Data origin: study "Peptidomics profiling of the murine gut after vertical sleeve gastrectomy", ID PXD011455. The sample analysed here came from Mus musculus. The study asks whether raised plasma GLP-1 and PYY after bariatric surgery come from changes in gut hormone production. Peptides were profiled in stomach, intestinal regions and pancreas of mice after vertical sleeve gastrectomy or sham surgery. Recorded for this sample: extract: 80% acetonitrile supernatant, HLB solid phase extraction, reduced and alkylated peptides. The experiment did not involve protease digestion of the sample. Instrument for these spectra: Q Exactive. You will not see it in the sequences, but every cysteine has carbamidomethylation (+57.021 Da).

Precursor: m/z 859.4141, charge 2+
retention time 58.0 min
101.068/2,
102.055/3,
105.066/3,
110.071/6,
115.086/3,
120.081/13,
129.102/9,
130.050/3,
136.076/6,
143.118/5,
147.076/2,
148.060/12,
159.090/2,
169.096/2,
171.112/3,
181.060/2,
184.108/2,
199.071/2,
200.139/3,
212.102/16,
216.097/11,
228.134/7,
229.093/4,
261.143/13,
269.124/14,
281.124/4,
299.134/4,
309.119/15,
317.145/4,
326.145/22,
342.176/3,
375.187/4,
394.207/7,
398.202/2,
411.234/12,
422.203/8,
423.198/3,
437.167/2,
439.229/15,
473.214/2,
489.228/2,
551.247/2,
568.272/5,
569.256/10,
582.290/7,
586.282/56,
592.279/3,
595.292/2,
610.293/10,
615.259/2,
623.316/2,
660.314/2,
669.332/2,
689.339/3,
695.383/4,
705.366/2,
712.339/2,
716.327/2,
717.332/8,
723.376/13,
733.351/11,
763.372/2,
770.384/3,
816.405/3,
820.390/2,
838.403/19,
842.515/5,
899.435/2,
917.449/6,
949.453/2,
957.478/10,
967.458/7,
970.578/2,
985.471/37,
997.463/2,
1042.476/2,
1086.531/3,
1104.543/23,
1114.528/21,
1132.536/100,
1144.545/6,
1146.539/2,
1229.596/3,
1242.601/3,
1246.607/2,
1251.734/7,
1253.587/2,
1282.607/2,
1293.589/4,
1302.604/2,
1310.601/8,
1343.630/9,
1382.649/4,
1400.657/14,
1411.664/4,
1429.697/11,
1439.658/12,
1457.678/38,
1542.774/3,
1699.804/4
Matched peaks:
ion	m/z
b10	1132.536
y6	586.282
b14	1457.678
b9	985.471
a10	1104.543
internal PNGG	326.145
b10-18	1114.528
b8	838.403
internal PN	212.102
internal PNGGI	439.229
b13	1400.657
internal PNG	269.124
y2	261.143
b7	723.376
imm(F)	120.081
b14-18	1439.658
y1	148.060
y7	733.351
b2	216.097
b6	610.293
y6-17	569.256
a9	957.478
b12	1343.630
internal GGI	228.134
b9-18	967.458
imm(H)	110.071
y6-18	568.272
internal GI-28	143.118
y4	375.187
b13-18	1382.649
b3-18	299.134
a7	695.383
b3	317.145
internal NGG	229.093
internal GI	171.112
b11	1229.596
b6-18	592.279
internal GHLD	423.198
internal NGGI	342.176
y1-18	130.050
imm(E)	102.055
b4-18	398.202
internal PN-28	184.108
b8-18	820.390
y5	489.228
y7-17	716.327
b7-18	705.366
y12	1302.604
b2-17	199.071
Assignment: SQTVGHLDFFPNGGIE (99%)
PTMs: none
Theoretical neutral mass: 1716.8107 Da
Backbone bonds with an ion: 13 of 15
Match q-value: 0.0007
Protein match: Pancreatic triacylglycerol lipase (Pnlip, Q6P8U6)
Taxon: Mus musculus
Measured neutral mass: 1716.814 Da
Residues the ladder does not order: S1-Q2, G5-H6